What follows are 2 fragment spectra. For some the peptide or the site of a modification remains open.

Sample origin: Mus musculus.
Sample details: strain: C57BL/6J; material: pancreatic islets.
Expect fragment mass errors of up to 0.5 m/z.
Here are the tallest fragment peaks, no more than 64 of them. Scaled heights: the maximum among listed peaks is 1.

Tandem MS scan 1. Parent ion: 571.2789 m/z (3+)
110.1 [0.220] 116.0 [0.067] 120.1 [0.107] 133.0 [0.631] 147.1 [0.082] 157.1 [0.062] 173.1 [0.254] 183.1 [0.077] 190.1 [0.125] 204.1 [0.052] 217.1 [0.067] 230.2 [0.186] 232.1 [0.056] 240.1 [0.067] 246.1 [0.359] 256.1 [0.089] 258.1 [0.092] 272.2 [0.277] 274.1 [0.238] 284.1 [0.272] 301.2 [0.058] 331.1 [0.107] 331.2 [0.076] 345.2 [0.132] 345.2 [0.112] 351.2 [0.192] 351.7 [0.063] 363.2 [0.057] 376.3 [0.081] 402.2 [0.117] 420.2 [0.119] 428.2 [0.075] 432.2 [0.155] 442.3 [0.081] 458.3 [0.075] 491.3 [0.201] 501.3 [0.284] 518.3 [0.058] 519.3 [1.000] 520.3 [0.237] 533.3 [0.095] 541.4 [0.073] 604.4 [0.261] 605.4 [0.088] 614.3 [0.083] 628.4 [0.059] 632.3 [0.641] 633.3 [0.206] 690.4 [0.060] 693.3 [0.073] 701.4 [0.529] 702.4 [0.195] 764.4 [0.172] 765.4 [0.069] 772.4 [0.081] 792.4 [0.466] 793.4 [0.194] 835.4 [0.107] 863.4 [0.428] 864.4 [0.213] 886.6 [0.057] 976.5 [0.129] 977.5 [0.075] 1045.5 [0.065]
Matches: no peptide assigned
Neutral mass: 1710.815 Da

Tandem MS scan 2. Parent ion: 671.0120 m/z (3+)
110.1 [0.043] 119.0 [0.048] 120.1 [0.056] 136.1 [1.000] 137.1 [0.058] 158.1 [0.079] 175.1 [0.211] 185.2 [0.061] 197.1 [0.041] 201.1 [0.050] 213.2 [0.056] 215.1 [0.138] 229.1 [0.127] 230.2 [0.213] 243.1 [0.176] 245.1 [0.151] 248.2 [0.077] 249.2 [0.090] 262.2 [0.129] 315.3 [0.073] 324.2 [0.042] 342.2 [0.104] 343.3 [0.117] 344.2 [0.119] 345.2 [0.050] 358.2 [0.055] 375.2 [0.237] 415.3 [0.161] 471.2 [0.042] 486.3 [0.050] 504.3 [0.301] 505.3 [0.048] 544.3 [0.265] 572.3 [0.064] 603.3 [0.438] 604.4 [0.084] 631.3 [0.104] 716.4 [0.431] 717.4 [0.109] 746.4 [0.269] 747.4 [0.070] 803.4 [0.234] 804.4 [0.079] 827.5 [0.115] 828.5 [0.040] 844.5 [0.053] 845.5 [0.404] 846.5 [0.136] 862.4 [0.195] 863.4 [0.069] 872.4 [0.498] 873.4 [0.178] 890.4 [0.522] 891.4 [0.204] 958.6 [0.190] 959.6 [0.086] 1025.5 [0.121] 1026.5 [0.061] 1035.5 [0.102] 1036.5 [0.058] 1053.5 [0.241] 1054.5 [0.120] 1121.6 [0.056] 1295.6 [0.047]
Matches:
1. (+229.16)-LDEESHINRHNNFR isolated at M+1 | 85%
Modifications: a TMT 6/10/11-plex tag on the N-terminus | Neutral mass: 2010.014 Da (M+1 peak)
Peak assignments: 110.1 (H immonium); 120.1 (F immonium); 158.1 (y1-NH3); 175.1 (y1); 315.3 (a1); 343.3 (b1); 344.2 (y5++); 716.4 (b4); 717.4 (b4 iso1); 803.4 (b5); 804.4 (b5 iso1); 1035.5 (b7-H2O); 1036.5 (b7-H2O iso1); 1053.5 (b7); 1054.5 (b7 iso1)